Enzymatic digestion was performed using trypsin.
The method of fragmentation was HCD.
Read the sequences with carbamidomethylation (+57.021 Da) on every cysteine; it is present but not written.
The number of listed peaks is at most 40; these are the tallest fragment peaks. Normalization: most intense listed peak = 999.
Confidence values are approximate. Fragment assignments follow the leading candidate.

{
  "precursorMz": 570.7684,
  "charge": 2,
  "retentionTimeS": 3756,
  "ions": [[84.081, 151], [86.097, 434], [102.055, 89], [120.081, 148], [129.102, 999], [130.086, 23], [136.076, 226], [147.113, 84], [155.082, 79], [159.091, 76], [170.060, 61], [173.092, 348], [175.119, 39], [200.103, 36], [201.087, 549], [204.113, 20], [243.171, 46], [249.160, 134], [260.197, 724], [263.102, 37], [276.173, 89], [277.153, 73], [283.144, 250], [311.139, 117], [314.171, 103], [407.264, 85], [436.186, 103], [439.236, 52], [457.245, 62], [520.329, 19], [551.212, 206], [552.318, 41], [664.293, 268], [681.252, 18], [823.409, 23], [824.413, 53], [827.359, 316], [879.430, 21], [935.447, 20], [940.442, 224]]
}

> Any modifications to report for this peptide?
Yes - deamidation on Q2.

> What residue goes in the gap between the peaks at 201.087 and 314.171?
The interval measures 113.084 and matches leucine or isoleucine (L/I), residue mass 113.084.

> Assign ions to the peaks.
147.113	y1
436.186	y3
551.212	y4
664.293	y5
827.359	y6
940.442	y7
201.087	b2
314.171	b3
129.102	y1-H2O
130.086	y1-NH3
173.092	a2
249.160	int. LY-CO
277.153	int. LY
84.081	imm K-NH3
86.097	imm L/I
102.055	imm E
136.076	imm Y

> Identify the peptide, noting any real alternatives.
AQ(deam)LYIDCEK
Probability correct: 99%

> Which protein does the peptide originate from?
Thrombospondin-1 (THBS1, P07996), residues 165 to 173.

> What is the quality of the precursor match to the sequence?
m/z (calc) = 570.7657; error = +4.7 ppm.

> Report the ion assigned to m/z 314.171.
You are looking at b3 at m/z 314.171, which corresponds to the first 3 residues (AQL), charge 1+.